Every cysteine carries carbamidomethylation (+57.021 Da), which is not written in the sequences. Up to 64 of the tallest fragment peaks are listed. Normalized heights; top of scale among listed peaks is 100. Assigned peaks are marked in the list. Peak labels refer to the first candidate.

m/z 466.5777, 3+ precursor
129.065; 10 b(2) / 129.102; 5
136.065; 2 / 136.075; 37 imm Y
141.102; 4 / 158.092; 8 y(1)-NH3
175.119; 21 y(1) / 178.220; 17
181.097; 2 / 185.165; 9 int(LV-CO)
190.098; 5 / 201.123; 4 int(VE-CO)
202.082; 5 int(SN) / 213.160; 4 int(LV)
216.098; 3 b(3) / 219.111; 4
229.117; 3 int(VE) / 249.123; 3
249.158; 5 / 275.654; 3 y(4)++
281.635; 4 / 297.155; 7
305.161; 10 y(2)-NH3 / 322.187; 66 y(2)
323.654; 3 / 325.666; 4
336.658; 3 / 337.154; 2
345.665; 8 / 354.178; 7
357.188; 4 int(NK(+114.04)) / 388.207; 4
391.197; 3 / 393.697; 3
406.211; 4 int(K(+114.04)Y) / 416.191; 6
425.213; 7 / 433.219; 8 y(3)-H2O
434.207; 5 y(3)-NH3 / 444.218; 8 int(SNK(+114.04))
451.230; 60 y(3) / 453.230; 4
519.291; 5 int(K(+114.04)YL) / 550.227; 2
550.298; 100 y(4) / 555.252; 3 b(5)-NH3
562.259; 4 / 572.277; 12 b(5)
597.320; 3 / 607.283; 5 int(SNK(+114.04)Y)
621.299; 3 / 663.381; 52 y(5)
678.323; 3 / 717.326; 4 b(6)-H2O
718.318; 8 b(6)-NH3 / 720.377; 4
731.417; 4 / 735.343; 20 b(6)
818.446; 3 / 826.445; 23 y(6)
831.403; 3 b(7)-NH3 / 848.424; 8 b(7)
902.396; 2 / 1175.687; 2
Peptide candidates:
- GASNK(+114.04)YLVEFR	0.99
Modified residues: a diglycine remnant of ubiquitin on K5
Formula: C62H96N18O19
Mass error: +1.0 ppm
Source protein: Proteasomal ubiquitin receptor ADRM1 (ADRM1, Q16186)
Location: 17-27
Protein's organism: Homo sapiens
Measured neutral mass: 1396.711 Da
Residues whose order the peaks leave open: G1-A2, N4-K5

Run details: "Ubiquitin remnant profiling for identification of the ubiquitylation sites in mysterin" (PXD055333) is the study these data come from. Taxonomy: Homo sapiens. Recorded for this sample: strain: HEK293T; material: cells; genotype: mysterin ATPase mutant (K2426A/K2775A) overexpression; extract: K-ε-GG ubiquitin remnant peptide enrichment. Proteolysis was carried out with trypsin. Instrument and fragmentation method: Orbitrap Fusion Lumos, HCD.